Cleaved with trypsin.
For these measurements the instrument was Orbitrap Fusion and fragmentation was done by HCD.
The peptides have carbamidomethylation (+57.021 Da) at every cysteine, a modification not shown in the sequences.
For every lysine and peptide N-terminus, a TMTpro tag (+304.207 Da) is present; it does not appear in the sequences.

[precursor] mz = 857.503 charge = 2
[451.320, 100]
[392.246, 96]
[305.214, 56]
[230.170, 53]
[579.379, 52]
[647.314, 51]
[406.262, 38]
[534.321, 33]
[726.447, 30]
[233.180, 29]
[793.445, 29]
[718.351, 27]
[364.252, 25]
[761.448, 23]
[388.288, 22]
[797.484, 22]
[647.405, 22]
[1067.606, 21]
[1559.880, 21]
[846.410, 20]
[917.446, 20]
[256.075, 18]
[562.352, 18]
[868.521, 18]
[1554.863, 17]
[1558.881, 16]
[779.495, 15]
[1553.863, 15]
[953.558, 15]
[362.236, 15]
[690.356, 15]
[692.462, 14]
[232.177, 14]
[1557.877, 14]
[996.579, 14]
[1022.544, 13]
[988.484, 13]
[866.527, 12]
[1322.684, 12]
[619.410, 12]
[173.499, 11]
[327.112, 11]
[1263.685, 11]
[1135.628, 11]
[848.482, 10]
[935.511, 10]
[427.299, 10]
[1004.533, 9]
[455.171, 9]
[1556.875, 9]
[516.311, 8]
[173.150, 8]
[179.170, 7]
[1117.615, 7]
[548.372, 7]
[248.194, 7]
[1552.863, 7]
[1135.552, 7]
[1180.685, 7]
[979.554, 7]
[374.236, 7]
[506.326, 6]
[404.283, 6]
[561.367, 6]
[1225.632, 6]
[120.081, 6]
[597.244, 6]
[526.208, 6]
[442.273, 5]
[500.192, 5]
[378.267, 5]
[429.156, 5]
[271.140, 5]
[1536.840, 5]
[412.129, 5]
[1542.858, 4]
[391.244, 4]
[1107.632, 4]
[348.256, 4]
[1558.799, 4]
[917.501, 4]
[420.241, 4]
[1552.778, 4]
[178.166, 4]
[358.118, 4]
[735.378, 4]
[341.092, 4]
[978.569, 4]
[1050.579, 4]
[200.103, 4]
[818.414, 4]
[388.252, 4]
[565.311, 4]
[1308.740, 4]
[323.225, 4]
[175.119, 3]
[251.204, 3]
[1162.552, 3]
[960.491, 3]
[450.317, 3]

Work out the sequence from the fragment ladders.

The uncharged mass of the precursor at m/z 857.503 (2+) is 1712.991 Da.

y series, read from the C-terminus, beginning at water plus a proton (19.018):
y1 451.320: +432.302 = K(+304.21)
y2 579.379: +128.059 = Q
y3 692.462: +113.083 = L/I
y4 779.495: +87.033 = S
y5 866.527: +87.032 = S
y6 953.558: +87.031 = S
y7 1067.606: +114.048 = N
y8 1180.685: +113.079 = L/I
y9 1308.740: +128.055 = Q
MH+ minus the last y ion: 405.26 = T with the terminal +304.21

Beginning at a proton (1.007), read the b ions from the N-terminus:
b1 406.262: +405.255 = T with the terminal +304.21
b2 534.321: +128.059 = Q
b3 647.405: +113.084 = L/I
b4 761.448: +114.043 = N
b5 848.482: +87.034 = S
b6 935.511: +87.029 = S
b7 1022.544: +87.033 = S
b8 1135.628: +113.084 = L/I
b9 1263.685: +128.057 = Q
Delta mass, final b ion to full peptide (MH+ minus water): 432.30 = K(+304.21)

TQLNSSSLQK is the matched peptide, and its calculated mass is 1712.992 Da. Telling L from I takes more than these masses.

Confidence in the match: very high
Fragment ions: 305.214 -> intact tag; 378.267 -> a_1; 406.262 -> b_1; 451.320 -> y_1; 506.326 -> a_2; 516.311 -> b_2-H2O; 534.321 -> b_2; 561.367 -> y_2-H2O; 562.352 -> y_2-NH3; 579.379 -> y_2; 619.410 -> a_3; 647.405 -> b_3; 692.462 -> y_3; 761.448 -> b_4; 779.495 -> y_4; 848.482 -> b_5; 866.527 -> y_5; 917.501 -> b_6-H2O; 935.511 -> b_6; 953.558 -> y_6; 1004.533 -> b_7-H2O; 1022.544 -> b_7; 1050.579 -> y_7-NH3; 1067.606 -> y_7; 1107.632 -> a_8; 1117.615 -> b_8-H2O; 1135.628 -> b_8; 1180.685 -> y_8; 1263.685 -> b_9; 1308.740 -> y_9